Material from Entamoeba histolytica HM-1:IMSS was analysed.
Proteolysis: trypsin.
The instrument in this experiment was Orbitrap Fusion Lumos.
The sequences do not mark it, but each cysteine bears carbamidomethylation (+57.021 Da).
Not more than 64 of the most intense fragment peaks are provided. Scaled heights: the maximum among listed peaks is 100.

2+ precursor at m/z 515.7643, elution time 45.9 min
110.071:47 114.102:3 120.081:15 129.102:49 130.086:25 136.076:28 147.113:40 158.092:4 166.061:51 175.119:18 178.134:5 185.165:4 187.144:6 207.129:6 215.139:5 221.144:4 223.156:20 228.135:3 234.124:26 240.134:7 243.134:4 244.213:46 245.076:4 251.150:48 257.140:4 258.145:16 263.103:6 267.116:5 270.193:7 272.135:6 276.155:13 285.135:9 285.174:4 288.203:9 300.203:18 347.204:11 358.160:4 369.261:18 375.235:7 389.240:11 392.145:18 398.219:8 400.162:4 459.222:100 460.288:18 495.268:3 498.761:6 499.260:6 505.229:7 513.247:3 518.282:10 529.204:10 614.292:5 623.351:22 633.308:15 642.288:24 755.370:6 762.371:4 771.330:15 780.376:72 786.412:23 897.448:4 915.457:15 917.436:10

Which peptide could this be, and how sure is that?
IHFDELEK (almost certain, 99%)

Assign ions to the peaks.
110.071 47 H immonium
114.102 3 unassigned
120.081 15 F immonium
129.102 49 y1-H2O
130.086 25 y1-NH3
136.076 28 unassigned
147.113 40 y1
158.092 4 unassigned
166.061 51 unassigned
175.119 18 unassigned
178.134 5 unassigned
185.165 4 unassigned
187.144 6 unassigned
207.129 6 unassigned
215.139 5 int EL-CO
221.144 4 unassigned
223.156 20 a2
228.135 3 unassigned
234.124 26 unassigned
240.134 7 unassigned
243.134 4 int EL
244.213 46 unassigned
245.076 4 int DE
251.150 48 b2
257.140 4 int HF-CO
258.145 16 y2-H2O
263.103 6 int FD
267.116 5 unassigned
270.193 7 unassigned
272.135 6 unassigned
276.155 13 y2
285.135 9 int HF
285.174 4 unassigned
288.203 9 unassigned
300.203 18 unassigned
347.204 11 unassigned
358.160 4 int DEL
369.261 18 unassigned
375.235 7 unassigned
389.240 11 y3
392.145 18 int FDE
398.219 8 b3
400.162 4 int HFD
459.222 100 y7^2+
460.288 18 unassigned
495.268 3 unassigned
498.761 6 unassigned
499.260 6 unassigned
505.229 7 int FDEL
513.247 3 b4
518.282 10 y4
529.204 10 int HFDE
614.292 5 a5
623.351 22 unassigned
633.308 15 y5
642.288 24 b5
755.370 6 b6
762.371 4 y6-H2O
771.330 15 unassigned
780.376 72 y6
786.412 23 unassigned
897.448 4 unassigned
915.457 15 unassigned
917.436 10 y7